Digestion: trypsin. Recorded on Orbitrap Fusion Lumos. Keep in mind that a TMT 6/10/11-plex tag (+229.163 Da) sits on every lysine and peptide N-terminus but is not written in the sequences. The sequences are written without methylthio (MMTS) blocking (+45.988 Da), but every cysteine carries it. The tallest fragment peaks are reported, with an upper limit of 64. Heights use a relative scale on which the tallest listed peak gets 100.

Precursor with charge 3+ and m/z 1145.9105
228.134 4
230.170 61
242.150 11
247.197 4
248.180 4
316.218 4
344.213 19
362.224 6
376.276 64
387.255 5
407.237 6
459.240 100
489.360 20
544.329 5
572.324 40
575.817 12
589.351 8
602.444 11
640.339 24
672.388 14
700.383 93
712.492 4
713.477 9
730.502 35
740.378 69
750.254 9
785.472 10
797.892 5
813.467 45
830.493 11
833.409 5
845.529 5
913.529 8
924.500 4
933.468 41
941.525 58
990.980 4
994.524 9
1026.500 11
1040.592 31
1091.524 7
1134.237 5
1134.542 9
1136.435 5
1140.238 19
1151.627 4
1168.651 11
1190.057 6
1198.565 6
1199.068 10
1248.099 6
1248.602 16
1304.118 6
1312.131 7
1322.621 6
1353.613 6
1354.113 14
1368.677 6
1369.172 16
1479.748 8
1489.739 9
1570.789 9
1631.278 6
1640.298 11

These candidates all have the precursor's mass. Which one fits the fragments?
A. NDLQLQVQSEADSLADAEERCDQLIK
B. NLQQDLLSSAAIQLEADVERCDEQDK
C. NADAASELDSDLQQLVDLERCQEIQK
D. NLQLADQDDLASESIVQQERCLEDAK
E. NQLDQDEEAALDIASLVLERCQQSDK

The peptide is NDLQLQVQSEADSLADAEERCDQLIK (A).

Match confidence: 0.99
Annotation:
459.240	b2
700.383	b4
740.378	y10 2+
376.276	y1
230.170	tag ion
941.525	b6
813.467	b5
933.468	y14 2+
572.324	b3
730.502	y4
1040.592	b7
640.339	y8 2+
489.360	y2
1140.238	parent-NH3 3+
344.213	b1
1369.172	y22 2+ isotope
1248.602	y20 2+ isotope
672.388	a4
1354.113	b22 2+ isotope
575.817	y7 2+
242.150	internal-LQ
1168.651	b8
602.444	y3
1026.500	y16 2+
785.472	a5
1199.068	y19 2+ isotope
1134.542	y18 2+
713.477	y4-NH3
994.524	y6
1570.789	b12
1479.748	y10
913.529	a6
1312.131	y21 2+
1190.057	y19-NH3 2+
1248.099	y20 2+
1353.613	b22 2+
1198.565	y19 2+
1368.677	y22 2+
833.409	y12 2+
544.329	a3
845.529	y5
797.892	y11 2+
316.218	a1
712.492	y4-H2O
228.134	internal-QV
924.500	b6-NH3
1151.627	b8-NH3
990.980	y15 2+